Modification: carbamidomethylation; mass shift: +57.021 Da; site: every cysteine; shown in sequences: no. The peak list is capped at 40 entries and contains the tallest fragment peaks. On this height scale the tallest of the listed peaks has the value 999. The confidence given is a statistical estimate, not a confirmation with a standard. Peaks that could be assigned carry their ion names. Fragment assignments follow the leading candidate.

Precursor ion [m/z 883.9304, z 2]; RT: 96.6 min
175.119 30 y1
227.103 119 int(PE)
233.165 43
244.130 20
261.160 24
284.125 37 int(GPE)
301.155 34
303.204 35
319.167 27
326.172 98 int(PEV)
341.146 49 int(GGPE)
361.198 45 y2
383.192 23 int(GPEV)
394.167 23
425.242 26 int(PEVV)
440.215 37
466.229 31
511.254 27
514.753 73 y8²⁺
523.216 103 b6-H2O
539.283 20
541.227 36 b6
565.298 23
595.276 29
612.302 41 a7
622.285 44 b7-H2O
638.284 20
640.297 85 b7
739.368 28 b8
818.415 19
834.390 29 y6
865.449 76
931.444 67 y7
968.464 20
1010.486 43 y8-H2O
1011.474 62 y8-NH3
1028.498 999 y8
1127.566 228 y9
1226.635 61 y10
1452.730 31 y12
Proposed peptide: EAGGPEVVPPGWTEWR 0.99
Theoretical neutral mass: 1765.8424 Da; Cleavages seen: 8 of 15; Precursor neutral mass: 1765.846 Da; Order not shown by the fragments: E1-G4, P5-E6, G11-E14

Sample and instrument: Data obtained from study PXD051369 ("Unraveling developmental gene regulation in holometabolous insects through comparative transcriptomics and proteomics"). Sample origin: Bombyx mori. Recorded for this sample: material: whole animal; time: pupa, day 3 post-pupation; stage: pupa. Proteins were proteolysed with trypsin. Mass spectrometer Orbitrap Exploris 480, fragmentation HCD.